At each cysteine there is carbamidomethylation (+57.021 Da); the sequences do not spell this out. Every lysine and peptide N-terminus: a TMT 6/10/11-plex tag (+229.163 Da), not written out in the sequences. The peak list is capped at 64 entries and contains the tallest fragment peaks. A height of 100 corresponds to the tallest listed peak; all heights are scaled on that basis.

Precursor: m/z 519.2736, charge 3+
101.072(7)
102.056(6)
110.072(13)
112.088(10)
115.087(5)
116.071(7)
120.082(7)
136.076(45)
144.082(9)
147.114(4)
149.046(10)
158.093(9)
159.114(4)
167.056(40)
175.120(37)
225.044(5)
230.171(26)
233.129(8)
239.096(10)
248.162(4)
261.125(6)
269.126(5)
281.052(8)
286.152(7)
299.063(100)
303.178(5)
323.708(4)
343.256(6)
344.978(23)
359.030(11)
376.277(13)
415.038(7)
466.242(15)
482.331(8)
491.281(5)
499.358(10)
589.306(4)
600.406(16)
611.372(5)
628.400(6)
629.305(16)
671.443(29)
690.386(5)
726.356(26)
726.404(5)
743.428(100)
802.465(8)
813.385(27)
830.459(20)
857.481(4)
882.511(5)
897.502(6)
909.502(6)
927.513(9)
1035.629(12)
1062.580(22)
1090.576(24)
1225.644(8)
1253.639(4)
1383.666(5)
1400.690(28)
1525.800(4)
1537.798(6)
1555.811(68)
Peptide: LREDSPYYQR (99%)
Monoisotopic mass: 1554.7993 Da
Error: -0.2 ppm
Matched intensity: 59%
Bonds covered: 9 of 9
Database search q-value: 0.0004
Precursor neutral mass: 1554.799 Da
Fragment annotation: 101.072 is imm(Q), 102.056 is imm(E), 112.088 is imm(R-NH3), 136.076 is imm(Y), 158.093 is y1-NH3, 175.120 is y1, 230.171 is tag ion, 233.129 is internal PY-CO, 261.125 is internal PY, 286.152 is y2-NH3, 303.178 is y2, 343.256 is b1, 466.242 is y3, 482.331 is b2-NH3, 499.358 is b2, 600.406 is a3, 611.372 is b3-NH3, 628.400 is b3, 629.305 is y4, 726.356 is y5, 726.404 is b4-NH3, 743.428 is b4, 802.465 is a5, 813.385 is y6, 830.459 is b5, 909.502 is b6-H2O, 927.513 is b6, 1062.580 is a7, 1090.576 is b7, 1225.644 is a8, 1253.639 is b8, 1555.811 is precursor

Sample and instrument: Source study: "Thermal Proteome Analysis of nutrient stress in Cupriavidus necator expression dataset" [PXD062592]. Species of origin: Cupriavidus necator H16. Sample conditions: strain: H16; material: cells. Digest: trypsin. Acquired on Q Exactive. Peaks come from MaxQuant's processed lists, in which most multiply charged fragments are given as 1+.